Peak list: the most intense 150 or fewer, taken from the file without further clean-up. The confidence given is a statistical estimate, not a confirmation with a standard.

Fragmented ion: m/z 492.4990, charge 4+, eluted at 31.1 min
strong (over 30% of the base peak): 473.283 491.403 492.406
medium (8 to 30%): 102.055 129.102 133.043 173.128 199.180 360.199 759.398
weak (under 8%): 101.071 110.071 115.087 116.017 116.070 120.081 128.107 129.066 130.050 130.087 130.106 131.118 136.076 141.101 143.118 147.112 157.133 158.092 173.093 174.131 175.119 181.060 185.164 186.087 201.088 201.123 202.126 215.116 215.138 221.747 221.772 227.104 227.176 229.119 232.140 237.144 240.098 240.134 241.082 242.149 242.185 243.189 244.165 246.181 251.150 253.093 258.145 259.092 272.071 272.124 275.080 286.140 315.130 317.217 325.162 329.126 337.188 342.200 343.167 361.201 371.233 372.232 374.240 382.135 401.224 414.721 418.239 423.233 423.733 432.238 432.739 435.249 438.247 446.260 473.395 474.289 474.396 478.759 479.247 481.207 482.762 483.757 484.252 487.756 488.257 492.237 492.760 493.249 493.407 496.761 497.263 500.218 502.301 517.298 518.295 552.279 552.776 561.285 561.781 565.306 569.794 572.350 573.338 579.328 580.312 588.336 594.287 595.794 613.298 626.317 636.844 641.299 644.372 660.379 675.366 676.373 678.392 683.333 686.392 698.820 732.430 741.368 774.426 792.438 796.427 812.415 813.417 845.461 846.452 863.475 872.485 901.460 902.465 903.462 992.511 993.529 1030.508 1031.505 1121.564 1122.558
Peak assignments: y4 at 473.283, y3 at 360.199, a1 at 102.055, immonium C(cam) at 133.043, y1 at 175.119, y4 iso1 at 474.289, y2 at 232.140, y5 at 572.350, b9++ at 496.761, b3 at 371.233, b2-H2O at 240.134, y3 iso1 at 361.201, y1-NH3 at 158.092, immonium H at 110.071, y3-NH3 at 343.167, b9-H2O++ at 487.756, b10++ at 561.285, b10-H2O++ at 552.279, y6 at 686.392, b9 at 992.511, b10 at 1121.564, b8++ at 432.238, immonium Q at 101.071, b8 at 863.475, b9++ iso1 at 497.263, b7 at 792.438, b10-H2O++ iso1 at 552.776, b8-H2O at 845.461, b6-H2O at 660.379, b8-NH3++ at 423.733, b9-H2O++ iso1 at 488.257, int(NAE) at 315.130, y2-NH3 at 215.116, b2 at 258.145, b10 iso1 at 1122.558, b8-NH3 at 846.452, b6 at 678.392, y4++ at 237.144, b5 at 579.328, b8-H2O++ at 423.233, b11++ at 641.299, b8++ iso1 at 432.739, b7-H2O at 774.426
Peptide call: EKLHAVNAEEC[+57.0215]NVLQGR (near certain)
Modifications: carbamidomethylation on C11; Formula: C81H135N27O28S; Monoisotopic mass: 1965.9691 Da; Backbone bonds with an ion: 14 of 16

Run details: Origin (species): Homo sapiens. Sample details: material: liver tissue; method: LC-MS/MS, Q Exactive HF. Proteolytic enzyme: trypsin. Ion dissociation was performed by HCD.